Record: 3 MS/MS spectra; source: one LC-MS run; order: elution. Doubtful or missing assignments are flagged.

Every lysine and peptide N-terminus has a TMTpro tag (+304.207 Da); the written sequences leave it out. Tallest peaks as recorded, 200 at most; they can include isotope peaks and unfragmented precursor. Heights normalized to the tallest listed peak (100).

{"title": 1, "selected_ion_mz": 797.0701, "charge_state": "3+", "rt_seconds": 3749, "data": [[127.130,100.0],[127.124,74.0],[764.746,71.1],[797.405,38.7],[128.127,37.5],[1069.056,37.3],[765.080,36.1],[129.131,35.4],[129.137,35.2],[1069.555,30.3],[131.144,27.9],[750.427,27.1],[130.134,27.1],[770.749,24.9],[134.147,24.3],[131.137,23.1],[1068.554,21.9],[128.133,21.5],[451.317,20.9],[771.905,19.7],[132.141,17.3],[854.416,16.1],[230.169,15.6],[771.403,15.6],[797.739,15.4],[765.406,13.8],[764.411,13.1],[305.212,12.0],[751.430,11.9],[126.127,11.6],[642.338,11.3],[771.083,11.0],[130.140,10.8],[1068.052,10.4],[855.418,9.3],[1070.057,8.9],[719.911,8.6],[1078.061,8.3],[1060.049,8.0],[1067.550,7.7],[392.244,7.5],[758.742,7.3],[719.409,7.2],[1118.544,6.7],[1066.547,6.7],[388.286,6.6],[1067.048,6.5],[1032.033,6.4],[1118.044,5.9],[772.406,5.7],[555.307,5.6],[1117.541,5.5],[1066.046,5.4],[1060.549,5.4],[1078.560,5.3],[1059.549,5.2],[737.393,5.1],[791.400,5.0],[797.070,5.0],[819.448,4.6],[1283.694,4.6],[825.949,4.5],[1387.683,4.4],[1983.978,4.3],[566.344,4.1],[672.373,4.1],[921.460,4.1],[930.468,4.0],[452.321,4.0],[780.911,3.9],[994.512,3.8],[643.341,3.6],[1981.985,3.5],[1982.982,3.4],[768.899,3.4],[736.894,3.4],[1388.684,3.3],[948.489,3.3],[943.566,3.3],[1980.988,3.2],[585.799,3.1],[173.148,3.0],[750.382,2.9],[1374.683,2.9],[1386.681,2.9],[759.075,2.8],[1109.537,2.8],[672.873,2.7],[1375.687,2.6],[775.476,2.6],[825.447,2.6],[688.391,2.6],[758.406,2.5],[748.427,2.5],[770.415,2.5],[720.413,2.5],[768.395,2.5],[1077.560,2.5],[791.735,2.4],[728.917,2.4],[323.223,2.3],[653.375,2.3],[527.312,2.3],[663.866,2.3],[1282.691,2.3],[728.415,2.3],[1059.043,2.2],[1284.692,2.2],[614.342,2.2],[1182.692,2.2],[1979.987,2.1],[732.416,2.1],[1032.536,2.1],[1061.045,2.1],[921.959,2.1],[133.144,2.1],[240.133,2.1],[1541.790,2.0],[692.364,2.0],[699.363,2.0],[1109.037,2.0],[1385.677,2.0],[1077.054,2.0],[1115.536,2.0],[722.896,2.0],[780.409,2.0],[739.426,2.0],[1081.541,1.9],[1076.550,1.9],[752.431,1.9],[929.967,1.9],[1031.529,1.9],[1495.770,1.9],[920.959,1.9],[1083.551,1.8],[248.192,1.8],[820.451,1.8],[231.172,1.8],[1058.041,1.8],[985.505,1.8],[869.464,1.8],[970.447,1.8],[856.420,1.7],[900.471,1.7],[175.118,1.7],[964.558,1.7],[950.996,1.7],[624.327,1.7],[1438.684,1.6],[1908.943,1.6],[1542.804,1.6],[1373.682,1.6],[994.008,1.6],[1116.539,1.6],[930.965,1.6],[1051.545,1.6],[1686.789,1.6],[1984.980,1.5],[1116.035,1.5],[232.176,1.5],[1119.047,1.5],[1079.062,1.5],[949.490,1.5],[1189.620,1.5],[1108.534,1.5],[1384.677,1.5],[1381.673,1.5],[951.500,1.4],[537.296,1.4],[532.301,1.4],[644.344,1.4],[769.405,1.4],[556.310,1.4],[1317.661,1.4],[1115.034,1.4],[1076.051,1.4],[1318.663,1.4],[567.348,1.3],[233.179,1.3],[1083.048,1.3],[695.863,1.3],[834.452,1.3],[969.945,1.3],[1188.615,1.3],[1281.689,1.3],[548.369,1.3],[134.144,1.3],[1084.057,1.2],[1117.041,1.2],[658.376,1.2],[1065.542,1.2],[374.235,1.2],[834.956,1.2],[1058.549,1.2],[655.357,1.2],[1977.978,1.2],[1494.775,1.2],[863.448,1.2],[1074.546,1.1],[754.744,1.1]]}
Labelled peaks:
y1 +K: 451.317
y2 +D: 566.344
y3 +S: 653.375
y4 +P: 750.427
y8 2+: 768.395
b1 +S: 392.244
b2 +Y: 555.307
b3 +S: 642.338
b5 +PD: 854.416
b7 2+ +GK: 672.373
b8 2+ +E: 736.894
b12 2+: 969.945
y4-H2O: 732.416
y5-H3PO4: 819.448
y6-H3PO4: 948.489
y8-H3PO4 2+: 719.409
y10-H3PO4 2+: 825.447
b2-H2O: 537.296
b3-H2O: 624.327
b9-H3PO4: 1541.790
b9-H3PO4 2+: 771.403
b11-H3PO4 2+: 863.448
b12-H3PO4 2+: 920.959
a2: 527.312
a3: 614.342
prec-H3PO4 3+: 764.411
prec-NH3 3+: 791.400
prec 3+: 797.070
cleaved tag: 305.212
reporter: 126.127
reporter: 127.124
reporter: 127.130
reporter: 128.127
reporter: 128.133
reporter: 129.131
reporter: 129.137
reporter: 130.134
reporter: 130.140
reporter: 131.137
reporter: 131.144
reporter: 132.141
reporter: 133.144
reporter: 134.144
reporter: 134.147
y1 13C: 452.321
b2 13C: 556.310
y2 13C: 567.348
b3 13C: 643.341
b3 13C2: 644.344
b7 2+ 13C: 672.873
y8-H3PO4 2+ 13C: 719.911
y8-H3PO4 2+ 13C2: 720.413
b8 2+ 13C: 737.393
y4 13C: 751.430
y4 13C2: 752.431
y8 2+ 13C: 768.899
y8 2+ 13C2: 769.405
b9-H3PO4 2+ 13C: 771.905
b9-H3PO4 2+ 13C2: 772.406
prec-NH3 3+ 13C: 791.735
y5-H3PO4 13C: 820.451
y10-H3PO4 2+ 13C: 825.949
b5 13C: 855.418
b5 13C2: 856.420
b12-H3PO4 2+ 13C: 921.460
b12-H3PO4 2+ 13C2: 921.959
y6-H3PO4 13C: 949.490
b12 2+ 13C: 970.447
b9-H3PO4 13C: 1542.804
Candidate peptides:
* SYSPDGKES(+79.97)PSDK: confident, 99%
Explained intensity: 54%
Bonds covered: 10 of 12

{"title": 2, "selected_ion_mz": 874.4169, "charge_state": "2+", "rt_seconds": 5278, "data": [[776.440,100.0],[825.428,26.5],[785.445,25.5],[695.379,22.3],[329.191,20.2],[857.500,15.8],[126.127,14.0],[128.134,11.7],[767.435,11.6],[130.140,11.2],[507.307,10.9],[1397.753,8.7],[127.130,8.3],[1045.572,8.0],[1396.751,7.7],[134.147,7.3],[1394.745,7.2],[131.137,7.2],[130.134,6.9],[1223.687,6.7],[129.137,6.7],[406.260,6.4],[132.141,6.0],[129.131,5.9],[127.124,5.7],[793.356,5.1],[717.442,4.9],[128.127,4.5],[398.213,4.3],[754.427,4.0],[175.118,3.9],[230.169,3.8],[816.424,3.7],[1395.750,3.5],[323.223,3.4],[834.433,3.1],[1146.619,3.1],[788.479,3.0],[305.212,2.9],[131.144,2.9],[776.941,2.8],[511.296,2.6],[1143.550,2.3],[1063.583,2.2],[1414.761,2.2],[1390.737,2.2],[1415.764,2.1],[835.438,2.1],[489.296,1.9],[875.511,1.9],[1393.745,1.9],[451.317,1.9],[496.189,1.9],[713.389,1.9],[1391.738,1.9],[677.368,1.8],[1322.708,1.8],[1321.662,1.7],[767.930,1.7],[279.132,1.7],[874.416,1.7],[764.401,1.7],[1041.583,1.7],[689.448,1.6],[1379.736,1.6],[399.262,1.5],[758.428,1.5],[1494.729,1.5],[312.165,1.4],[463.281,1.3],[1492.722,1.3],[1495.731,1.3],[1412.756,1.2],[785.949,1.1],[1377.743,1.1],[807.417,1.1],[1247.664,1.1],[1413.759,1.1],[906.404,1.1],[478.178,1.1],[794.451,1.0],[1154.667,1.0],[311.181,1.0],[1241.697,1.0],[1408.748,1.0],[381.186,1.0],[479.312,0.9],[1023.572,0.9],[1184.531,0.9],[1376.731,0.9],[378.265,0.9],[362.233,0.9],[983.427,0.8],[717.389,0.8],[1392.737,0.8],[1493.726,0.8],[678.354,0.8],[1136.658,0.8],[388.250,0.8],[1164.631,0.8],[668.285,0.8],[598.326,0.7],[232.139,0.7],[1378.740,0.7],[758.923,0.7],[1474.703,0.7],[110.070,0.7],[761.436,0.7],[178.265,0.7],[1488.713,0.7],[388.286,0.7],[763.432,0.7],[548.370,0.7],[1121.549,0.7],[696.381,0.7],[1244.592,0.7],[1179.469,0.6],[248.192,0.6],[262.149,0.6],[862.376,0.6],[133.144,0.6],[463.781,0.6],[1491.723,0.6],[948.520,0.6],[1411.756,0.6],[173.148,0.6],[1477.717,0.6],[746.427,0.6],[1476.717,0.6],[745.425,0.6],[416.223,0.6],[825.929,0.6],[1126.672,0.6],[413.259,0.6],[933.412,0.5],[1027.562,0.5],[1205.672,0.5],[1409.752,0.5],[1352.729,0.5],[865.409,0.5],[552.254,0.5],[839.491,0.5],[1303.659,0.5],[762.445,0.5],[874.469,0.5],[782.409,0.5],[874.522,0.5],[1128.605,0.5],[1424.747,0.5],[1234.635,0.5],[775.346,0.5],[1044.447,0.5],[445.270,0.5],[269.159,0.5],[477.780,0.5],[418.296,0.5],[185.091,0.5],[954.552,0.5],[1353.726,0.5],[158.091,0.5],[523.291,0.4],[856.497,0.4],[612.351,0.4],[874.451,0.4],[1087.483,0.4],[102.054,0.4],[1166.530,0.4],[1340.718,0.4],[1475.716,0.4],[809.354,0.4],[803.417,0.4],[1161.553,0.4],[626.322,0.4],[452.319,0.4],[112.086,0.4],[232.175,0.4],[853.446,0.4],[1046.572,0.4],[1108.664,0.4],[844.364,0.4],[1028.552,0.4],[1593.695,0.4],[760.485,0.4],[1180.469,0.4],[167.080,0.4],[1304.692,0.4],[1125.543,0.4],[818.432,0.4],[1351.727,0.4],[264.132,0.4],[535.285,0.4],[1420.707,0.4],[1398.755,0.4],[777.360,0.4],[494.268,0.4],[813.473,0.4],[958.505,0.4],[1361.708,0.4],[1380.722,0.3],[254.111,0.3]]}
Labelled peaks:
y1 +R: 175.118
y2 +G: 232.139
y3 +P: 329.191
y4 +S(+79.97): 496.189
y7 +PSL: 793.356
b1 +T: 406.260
b2 +T: 507.307
b4 +PL: 717.442
b5 +A: 788.479
y1-NH3: 158.091
y3-H2O: 311.181
y3-NH3: 312.165
y4-H3PO4: 398.213
y4-H2O: 478.178
y5-H3PO4: 511.296
y6-H3PO4: 598.326
y7-H3PO4: 695.379
y7-H2O: 775.346
y8-H3PO4: 862.376
y9-H3PO4: 933.412
y11-H3PO4: 1143.550
y12-H3PO4: 1244.592
b2-H2O: 489.296
b6-H3PO4: 857.500
b7-H3PO4: 954.552
b8-H3PO4: 1041.583
b8-H2O: 1121.549
b9-H3PO4: 1154.667
b9-H2O: 1234.635
b10-H3PO4: 1321.662
a1: 378.265
a2: 479.312
a4: 689.448
a5: 760.485
prec-H3PO4 2+: 825.428
prec-H2O 2+: 865.409
prec 2+: 874.416
immonium R-NH3: 112.086
cleaved tag: 305.212
reporter: 126.127
reporter: 127.124
reporter: 127.130
reporter: 128.127
reporter: 128.134
reporter: 129.131
reporter: 129.137
reporter: 130.134
reporter: 130.140
reporter: 131.137
reporter: 131.144
reporter: 132.141
reporter: 133.144
reporter: 134.147
y7-H3PO4 13C: 696.381
prec-H3PO4 2+ 13C: 825.929
Candidate peptides:
* TTPLAS(+79.97)PSLS(+79.97)PGR: confident, 99%
Explained intensity: 46%
Bonds covered: 9 of 12

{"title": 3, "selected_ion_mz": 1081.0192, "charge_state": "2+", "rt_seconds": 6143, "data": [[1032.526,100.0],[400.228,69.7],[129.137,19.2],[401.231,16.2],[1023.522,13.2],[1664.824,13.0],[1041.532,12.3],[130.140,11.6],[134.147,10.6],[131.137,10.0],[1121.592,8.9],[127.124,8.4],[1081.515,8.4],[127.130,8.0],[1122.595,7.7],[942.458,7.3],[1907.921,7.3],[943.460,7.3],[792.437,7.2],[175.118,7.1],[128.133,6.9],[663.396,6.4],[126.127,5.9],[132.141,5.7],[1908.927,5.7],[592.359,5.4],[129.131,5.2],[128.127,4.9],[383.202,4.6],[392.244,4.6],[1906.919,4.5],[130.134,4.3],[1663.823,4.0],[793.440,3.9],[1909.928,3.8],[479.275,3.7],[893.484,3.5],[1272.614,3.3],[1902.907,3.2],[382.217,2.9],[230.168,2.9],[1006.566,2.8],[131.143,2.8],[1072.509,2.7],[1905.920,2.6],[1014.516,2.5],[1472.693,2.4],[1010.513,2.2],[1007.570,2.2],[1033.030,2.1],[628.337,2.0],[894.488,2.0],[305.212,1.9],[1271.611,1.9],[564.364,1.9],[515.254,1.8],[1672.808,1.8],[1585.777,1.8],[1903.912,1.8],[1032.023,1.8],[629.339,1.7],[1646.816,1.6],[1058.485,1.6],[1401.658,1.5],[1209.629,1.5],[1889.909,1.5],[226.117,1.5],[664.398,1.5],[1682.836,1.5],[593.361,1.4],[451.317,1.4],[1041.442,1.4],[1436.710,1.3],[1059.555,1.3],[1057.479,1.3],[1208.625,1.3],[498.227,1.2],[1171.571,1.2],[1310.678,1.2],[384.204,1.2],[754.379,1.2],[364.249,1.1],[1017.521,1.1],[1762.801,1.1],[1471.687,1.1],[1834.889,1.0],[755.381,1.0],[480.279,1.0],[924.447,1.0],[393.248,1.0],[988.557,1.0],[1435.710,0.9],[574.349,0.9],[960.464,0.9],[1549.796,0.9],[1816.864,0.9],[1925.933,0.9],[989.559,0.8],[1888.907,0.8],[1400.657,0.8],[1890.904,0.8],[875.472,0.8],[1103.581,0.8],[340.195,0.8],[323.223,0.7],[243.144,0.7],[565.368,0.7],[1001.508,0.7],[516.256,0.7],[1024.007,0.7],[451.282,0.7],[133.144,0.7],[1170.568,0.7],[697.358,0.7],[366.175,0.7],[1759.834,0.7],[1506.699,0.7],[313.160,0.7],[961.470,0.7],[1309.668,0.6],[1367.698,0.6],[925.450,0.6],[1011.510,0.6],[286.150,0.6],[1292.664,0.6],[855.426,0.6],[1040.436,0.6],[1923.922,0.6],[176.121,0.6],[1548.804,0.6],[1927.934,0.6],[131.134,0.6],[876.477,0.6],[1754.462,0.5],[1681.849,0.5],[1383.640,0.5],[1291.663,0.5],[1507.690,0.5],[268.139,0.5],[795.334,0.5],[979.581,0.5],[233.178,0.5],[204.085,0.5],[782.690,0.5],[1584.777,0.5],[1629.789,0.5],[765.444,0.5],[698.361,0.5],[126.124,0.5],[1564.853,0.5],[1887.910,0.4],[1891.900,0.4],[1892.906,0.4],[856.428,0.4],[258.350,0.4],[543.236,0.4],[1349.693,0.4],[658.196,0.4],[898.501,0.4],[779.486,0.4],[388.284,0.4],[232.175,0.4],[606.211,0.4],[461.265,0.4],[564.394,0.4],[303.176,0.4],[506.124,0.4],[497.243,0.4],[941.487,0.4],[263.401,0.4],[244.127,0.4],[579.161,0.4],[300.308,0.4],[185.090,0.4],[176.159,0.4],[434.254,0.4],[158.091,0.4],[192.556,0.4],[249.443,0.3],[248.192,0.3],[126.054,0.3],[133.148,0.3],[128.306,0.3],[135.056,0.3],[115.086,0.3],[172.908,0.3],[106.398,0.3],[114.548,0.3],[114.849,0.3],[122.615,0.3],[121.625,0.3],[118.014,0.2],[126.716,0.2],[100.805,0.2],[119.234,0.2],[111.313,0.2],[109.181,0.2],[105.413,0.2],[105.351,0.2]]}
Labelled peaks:
y1 +R: 175.118
y2 +Q: 303.176
y3 +P: 400.228
y4 +D: 515.254
y5 +L: 628.337
y6 +S(+79.97): 795.334
y9 +STG: 1040.436
b1 +S: 392.244
b2 +S: 479.275
b3 +L: 592.359
b4 +A: 663.396
b5 +E: 792.437
b6 +T: 893.484
b7 +L: 1006.566
b8 +D: 1121.592
b9 +S: 1208.625
b10 +T: 1309.668
y1-NH3: 158.091
y2-NH3: 286.150
y3-H2O: 382.217
y3-NH3: 383.202
y4-H2O: 497.243
y4-NH3: 498.227
y6-H3PO4: 697.358
y7-H3PO4: 754.379
y8-H3PO4: 855.426
y9-H3PO4: 942.458
y10-H3PO4: 1057.479
y11-H3PO4: 1170.568
y12-H3PO4: 1271.611
y13-H3PO4: 1400.657
y14-H3PO4: 1471.687
y15-H3PO4: 1584.777
b2-H2O: 461.265
b3-H2O: 574.349
b6-H2O: 875.472
b7-H2O: 988.557
b8-H2O: 1103.581
b10-H2O: 1291.663
b12-H3PO4: 1435.710
b13-H3PO4: 1548.804
b14-H3PO4: 1663.823
a1: 364.249
a2: 451.282
a3: 564.364
prec-H3PO4 2+: 1032.023
prec-NH3 2+: 1072.509
internal PQ: 226.117
cleaved tag: 305.212
reporter: 126.124
reporter: 126.127
reporter: 127.124
reporter: 127.130
reporter: 128.127
reporter: 128.133
reporter: 129.131
reporter: 129.137
reporter: 130.134
reporter: 130.140
reporter: 131.134
reporter: 131.137
reporter: 131.143
reporter: 132.141
reporter: 133.144
reporter: 133.148
reporter: 134.147
y1 13C: 176.121
y3-NH3 13C: 384.204
b1 13C: 393.248
y3 13C: 401.231
b2 13C: 480.279
y4 13C: 516.256
a3 13C: 565.368
b3 13C: 593.361
y5 13C: 629.339
b4 13C: 664.398
y6-H3PO4 13C: 698.361
y7-H3PO4 13C: 755.381
b5 13C: 793.440
y8-H3PO4 13C: 856.428
b6-H2O 13C: 876.477
b6 13C: 894.488
y9-H3PO4 13C: 943.460
b7-H2O 13C: 989.559
b7 13C: 1007.570
y10-H3PO4 13C: 1058.485
b8 13C: 1122.595
b9 13C: 1209.629
b10-H2O 13C: 1292.664
b12-H3PO4 13C: 1436.710
b13-H3PO4 13C: 1549.796
Candidate peptides:
* SSLAETLDSTGS(+79.97)LDPQR: likely, 80%
* SSLAETLDST(+79.97)GSLDPQR: unlikely, 15%

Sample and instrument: Recorded for this sample: fraction: 5. The protease here was trypsin. Fragmentation = HCD.